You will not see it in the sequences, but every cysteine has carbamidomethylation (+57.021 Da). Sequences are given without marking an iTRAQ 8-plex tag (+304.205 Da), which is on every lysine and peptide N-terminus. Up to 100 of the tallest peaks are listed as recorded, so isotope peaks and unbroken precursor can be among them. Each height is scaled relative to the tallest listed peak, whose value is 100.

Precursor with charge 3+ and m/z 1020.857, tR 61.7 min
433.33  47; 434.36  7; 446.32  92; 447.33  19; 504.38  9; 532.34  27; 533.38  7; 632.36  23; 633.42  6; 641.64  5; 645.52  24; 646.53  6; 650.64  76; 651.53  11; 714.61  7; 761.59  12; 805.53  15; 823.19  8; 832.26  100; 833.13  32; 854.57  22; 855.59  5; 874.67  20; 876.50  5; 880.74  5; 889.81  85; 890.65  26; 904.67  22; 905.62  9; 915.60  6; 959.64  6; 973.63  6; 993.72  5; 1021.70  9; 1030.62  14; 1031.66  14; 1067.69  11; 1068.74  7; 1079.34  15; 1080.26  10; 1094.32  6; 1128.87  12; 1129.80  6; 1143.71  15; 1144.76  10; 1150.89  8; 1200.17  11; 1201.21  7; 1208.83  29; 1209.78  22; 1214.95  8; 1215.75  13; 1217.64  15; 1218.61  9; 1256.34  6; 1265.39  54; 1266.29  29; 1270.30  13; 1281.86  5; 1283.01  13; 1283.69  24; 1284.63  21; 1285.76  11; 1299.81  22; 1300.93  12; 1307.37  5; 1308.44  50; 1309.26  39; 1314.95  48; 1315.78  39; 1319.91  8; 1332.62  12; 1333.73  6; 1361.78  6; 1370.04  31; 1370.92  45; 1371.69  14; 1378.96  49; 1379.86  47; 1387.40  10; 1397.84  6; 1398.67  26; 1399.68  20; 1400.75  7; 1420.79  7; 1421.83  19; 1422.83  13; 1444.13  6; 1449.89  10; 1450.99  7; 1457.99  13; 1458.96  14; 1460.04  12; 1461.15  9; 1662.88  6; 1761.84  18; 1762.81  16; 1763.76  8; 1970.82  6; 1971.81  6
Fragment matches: 433.33 = b(1), 434.36 = b(1) 13C, 446.32 = y(4), 447.33 = y(4) 13C, 504.38 = a(2), 532.34 = b(2), 533.38 = b(2) 13C, 632.36 = y(6), 633.42 = y(6) 13C, 645.52 = b(3), 646.53 = b(3) 13C, 650.64 = y(12)++, 805.53 = b(4), 832.26 = y(15)++, 889.81 = y(16)++, 904.67 = b(5), 905.62 = b(5) 13C, 959.64 = b(13)++, 973.63 = y(9), 1030.62 = y(10), 1067.69 = b(6), 1068.74 = b(6) 13C, 1079.34 = y(19)++, 1094.32 = b(16)++, 1128.87 = y(20)++, 1143.71 = y(11), 1144.76 = y(11) 13C, 1150.89 = b(17)++, 1208.83 = y(21)++, 1256.34 = y(22)-H2O++, 1265.39 = y(22)++, 1283.69 = b(8), 1284.63 = b(8) 13C, 1299.81 = y(12), 1300.93 = y(12) 13C, 1308.44 = b(20)++, 1314.95 = y(23)++, 1387.40 = b(22)++, 1397.84 = y(13)-NH3, 1398.67 = b(9), 1399.68 = b(9) 13C, 1662.88 = y(15), 1761.84 = b(12), 1762.81 = b(12) 13C
Match: QVICVYTDDFTDRLGVLEADSAIR 0.99
Mods: only the fixed ones; Calculated monoisotopic mass: 3059.5541 Da; Matched intensity: 57%; Bond coverage: 17 of 23; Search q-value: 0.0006; Protein: UPF0696 protein C11orf68 homolog (Bles03, Q566Q8); Neutral mass: 3059.549 Da; Order not shown by the fragments: T7-D8, F10-D12, A19-D20, S21-A22, I23-R24

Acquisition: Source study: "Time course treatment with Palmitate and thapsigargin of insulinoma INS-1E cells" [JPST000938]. The origin of the sample is Rattus rattus. Sample details: material: INS-1E insulinoma cells; strain: INS-1E. Protease: trypsin. Tandem mass spectra were obtained on LTQ Orbitrap Velos by means of CID fragmentation. MS2 resolution: low (0.5 m/z tolerance).